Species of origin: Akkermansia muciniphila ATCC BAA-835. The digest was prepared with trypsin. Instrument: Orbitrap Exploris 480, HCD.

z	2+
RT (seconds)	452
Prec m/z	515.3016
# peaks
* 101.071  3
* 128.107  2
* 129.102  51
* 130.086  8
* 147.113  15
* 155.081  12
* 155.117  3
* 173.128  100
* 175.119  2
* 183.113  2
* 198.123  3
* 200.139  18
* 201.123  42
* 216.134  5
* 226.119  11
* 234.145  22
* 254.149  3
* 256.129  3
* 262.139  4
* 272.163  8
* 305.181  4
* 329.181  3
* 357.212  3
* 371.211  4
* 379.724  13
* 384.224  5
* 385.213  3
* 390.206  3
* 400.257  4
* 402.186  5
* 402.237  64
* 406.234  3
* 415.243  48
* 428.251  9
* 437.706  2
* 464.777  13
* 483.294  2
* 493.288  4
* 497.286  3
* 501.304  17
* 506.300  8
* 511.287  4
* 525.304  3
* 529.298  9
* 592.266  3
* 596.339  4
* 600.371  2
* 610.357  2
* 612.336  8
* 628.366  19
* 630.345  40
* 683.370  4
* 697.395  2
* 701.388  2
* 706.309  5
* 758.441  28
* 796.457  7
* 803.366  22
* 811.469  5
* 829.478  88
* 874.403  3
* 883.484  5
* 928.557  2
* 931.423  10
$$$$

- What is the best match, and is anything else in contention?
  TVAKEVPASK (confidence 0.99)

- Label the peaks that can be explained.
  129.102 [y1-H2O]; 130.086 [y1-NH3]; 147.113 [y1]; 173.128 [a2]; 183.113 [b2-H2O]; 200.139 [AK internal]; 201.123 [b2]; 216.134 [y2-H2O]; 234.145 [y2]; 254.149 [b3-H2O]; 256.129 [PAS internal]; 272.163 [b3]; 305.181 [y3]; 329.181 [AKE internal]; 357.212 [KEV internal]; 371.211 [y7-NH3 2+]; 379.724 [y7 2+]; 384.224 [y4-H2O]; 400.257 [b4]; 402.237 [y4]; 406.234 [y8-H2O 2+]; 415.243 [y8 2+]; 428.251 [VAKE internal]; 464.777 [y9 2+]; 483.294 [y5-H2O]; 501.304 [y5]; 506.300 [p-H2O 2+]; 511.287 [b5-H2O]; 529.298 [b5]; 600.371 [a6]; 610.357 [b6-H2O]; 612.336 [y6-H2O]; 628.366 [b6]; 630.345 [y6]; 758.441 [y7]; 796.457 [b8]; 811.469 [y8-H2O]; 829.478 [y8]; 883.484 [b9]

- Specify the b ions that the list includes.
  b2, b3, b4, b5, b6, b8 and b9.

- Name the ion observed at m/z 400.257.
  m/z 400.257: b4, the first 4 residues (TVAK), charge 1+.

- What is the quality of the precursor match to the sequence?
  Since the calculated m/z is 515.3006, the error works out to +2.0 ppm.

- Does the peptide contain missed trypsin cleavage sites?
  Missed cleavage count: 1; located after K4.